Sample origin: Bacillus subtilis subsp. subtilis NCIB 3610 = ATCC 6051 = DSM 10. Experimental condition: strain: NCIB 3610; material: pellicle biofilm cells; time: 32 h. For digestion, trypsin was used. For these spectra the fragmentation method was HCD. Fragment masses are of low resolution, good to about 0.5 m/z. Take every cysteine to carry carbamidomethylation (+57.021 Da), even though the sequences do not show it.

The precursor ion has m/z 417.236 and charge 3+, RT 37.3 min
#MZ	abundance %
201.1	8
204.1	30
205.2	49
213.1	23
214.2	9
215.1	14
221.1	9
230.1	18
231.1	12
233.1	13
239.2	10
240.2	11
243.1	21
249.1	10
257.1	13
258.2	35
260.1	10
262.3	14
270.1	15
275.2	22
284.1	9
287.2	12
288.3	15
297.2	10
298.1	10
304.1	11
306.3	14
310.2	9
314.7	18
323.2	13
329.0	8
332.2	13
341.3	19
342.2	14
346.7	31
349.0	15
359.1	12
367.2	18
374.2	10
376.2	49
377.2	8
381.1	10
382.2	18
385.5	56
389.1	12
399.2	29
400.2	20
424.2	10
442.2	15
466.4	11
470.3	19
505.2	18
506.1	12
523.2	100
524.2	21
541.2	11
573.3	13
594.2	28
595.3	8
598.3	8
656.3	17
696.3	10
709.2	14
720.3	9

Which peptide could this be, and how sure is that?
KVLEWAFTQK (confidence 0.99)

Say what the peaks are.
  257.1 y2-H2O
  275.2 y2
  323.2 b3-H2O
  341.3 b3
  359.1 y3-NH3
  376.2 y3
  377.2 y3 iso1
  470.3 b4
  523.2 y4
  524.2 y4 iso1
  594.2 y5
  595.3 y5 iso1
  656.3 b5

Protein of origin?
Quinolinate synthase (nadA, Q9KWZ1), residues 167 to 176.